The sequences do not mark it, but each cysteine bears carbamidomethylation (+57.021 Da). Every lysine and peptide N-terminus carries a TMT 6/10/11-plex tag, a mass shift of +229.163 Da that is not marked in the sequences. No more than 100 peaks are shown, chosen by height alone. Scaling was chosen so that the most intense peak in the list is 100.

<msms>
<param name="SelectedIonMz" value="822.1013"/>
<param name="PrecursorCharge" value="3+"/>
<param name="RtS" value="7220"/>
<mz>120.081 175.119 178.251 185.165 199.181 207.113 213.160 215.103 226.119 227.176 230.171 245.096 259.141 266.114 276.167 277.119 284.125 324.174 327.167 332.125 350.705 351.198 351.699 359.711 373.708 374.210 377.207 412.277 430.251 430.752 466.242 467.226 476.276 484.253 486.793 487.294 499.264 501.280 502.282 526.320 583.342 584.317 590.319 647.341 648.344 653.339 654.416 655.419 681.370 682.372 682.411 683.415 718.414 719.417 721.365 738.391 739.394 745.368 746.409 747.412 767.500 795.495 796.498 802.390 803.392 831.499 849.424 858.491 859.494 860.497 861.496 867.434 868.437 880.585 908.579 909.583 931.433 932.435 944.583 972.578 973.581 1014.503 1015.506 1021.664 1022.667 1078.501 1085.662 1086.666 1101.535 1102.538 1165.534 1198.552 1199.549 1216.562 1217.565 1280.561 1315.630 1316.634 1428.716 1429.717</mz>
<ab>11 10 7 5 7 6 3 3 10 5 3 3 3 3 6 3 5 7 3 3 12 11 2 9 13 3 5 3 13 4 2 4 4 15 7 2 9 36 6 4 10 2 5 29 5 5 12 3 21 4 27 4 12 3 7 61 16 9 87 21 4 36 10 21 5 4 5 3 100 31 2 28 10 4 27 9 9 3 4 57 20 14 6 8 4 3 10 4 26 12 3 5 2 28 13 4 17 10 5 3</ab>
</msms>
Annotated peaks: [(120.081, "Imm-F"), (175.119, "y1+"), (185.165, "int(VL-CO)"), (199.181, "int(LL-CO)"), (213.160, "int(VL)"), (215.103, "int(VD)"), (226.119, "int(PQ)"), (227.176, "int(LL)"), (230.171, "intact tag"), (245.096, "int(PM(+15.99))"), (259.141, "y2-NH3+"), (266.114, "int(EGP-H2O)"), (276.167, "y2+"), (277.119, "int(FE)"), (284.125, "int(EGP)"), (327.167, "int(PQT)"), (377.207, "b1+"), (412.277, "b2-CH4SO+"), (476.276, "b2+"), (484.253, "y4-NH3+"), (501.280, "y4+"), (502.282, "y4+ isotope"), (526.320, "b3-CH4SO+"), (583.342, "b4-CH4SO+"), (584.317, "y5-CH4SO+"), (590.319, "b3+"), (647.341, "b4+"), (648.344, "b4+ isotope"), (681.370, "y6-CH4SO+"), (682.372, "y6-CH4SO+ isotope"), (682.411, "b5-CH4SO+"), (683.415, "b5-CH4SO+ isotope"), (718.414, "a5+"), (719.417, "a5+ isotope"), (738.391, "y7-CH4SO+"), (739.394, "y7-CH4SO+ isotope"), (745.368, "y6+"), (746.409, "b5+"), (747.412, "b5+ isotope"), (795.495, "b6-CH4SO+"), (796.498, "b6-CH4SO+ isotope"), (802.390, "y7+"), (803.392, "y7+ isotope"), (831.499, "a6+"), (859.494, "b6+"), (860.497, "b6+ isotope"), (861.496, "b6+ 2nd isotope"), (867.434, "y8-CH4SO+"), (868.437, "y8-CH4SO+ isotope"), (908.579, "b7-CH4SO+"), (909.583, "b7-CH4SO+ isotope"), (931.433, "y8+"), (932.435, "y8+ isotope"), (944.583, "a7+"), (972.578, "b7+"), (973.581, "b7+ isotope"), (1014.503, "y9-CH4SO+"), (1015.506, "y9-CH4SO+ isotope"), (1021.664, "b8-CH4SO+"), (1022.667, "b8-CH4SO+ isotope"), (1078.501, "y9+"), (1085.662, "b8+"), (1086.666, "b8+ isotope"), (1101.535, "y10-CH4SO+"), (1102.538, "y10-CH4SO+ isotope"), (1165.534, "y10+"), (1216.562, "y11-CH4SO+"), (1217.565, "y11-CH4SO+ isotope"), (1280.561, "y11+"), (1315.630, "y12-CH4SO+"), (1316.634, "y12-CH4SO+ isotope"), (1428.716, "y13-CH4SO+"), (1429.717, "y13-CH4SO+ isotope")]
ID: M(+15.99)VNGVLLIVDSFEGPM(+15.99)PQTR (confidence 99%)
Share of listed intensity explained: 86%; Bond coverage: 17 of 19; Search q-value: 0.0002; Source protein: Large ribosomal subunit assembly factor BipA (bipA, B8FWE0); Protein positions: 92-111; Organism: Desulfitobacterium hafniense; Measured neutral mass: 2463.282 Da; Order taken from the database: P15-M16, P17-Q18

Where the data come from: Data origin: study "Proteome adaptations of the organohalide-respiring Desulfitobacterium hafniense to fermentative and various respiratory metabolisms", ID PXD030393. Sample: Desulfitobacterium hafniense DCB-2. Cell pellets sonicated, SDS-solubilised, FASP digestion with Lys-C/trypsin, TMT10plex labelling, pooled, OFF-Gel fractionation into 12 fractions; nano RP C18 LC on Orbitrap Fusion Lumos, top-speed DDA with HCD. Sample conditions: strain: DCB-2; material: cells; extract: OFF-Gel peptide fraction; fraction: 02. The protein sample was treated with trypsin for digestion. Instrument: Orbitrap Fusion Lumos (fragmentation by HCD).